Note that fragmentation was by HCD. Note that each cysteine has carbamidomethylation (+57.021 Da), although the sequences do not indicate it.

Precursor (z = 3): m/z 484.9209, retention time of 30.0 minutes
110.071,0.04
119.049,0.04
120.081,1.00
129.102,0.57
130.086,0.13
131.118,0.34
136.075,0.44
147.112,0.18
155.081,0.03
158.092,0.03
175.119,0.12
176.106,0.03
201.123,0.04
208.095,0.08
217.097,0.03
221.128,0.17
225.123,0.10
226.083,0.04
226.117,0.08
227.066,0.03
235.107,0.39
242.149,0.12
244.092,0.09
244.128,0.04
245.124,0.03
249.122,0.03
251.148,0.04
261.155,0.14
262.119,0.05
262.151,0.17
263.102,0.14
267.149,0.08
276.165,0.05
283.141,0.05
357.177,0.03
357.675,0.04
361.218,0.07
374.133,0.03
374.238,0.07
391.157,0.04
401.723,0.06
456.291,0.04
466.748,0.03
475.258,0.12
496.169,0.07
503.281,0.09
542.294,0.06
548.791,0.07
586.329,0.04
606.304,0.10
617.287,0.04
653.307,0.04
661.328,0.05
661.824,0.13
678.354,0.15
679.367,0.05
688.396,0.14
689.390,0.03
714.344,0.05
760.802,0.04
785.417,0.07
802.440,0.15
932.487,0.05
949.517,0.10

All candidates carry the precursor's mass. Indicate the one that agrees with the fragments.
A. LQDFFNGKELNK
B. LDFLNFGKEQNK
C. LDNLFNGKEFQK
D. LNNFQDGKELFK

Answer: A

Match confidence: very high
Assigned peaks:
ion	m/z
Imm-F	120.081
y1-H2O	129.102
y1-NH3	130.086
y1	147.112
b2-NH3	225.123
int DF-CO	235.107
b2	242.149
int QD	244.092
y2-NH3	244.128
y2	261.155
int FN	262.119
int DF	263.102
b3	357.177
y3	374.238
int QDF	391.157
y7²⁺	401.723
y8-NH3²⁺	466.748
y8²⁺	475.258
y4	503.281
y9²⁺	548.791
y10²⁺	606.304
y11-H2O²⁺	661.328
y11-NH3²⁺	661.824
y6	688.396
y7-NH3	785.417
y7	802.440
y8-NH3	932.487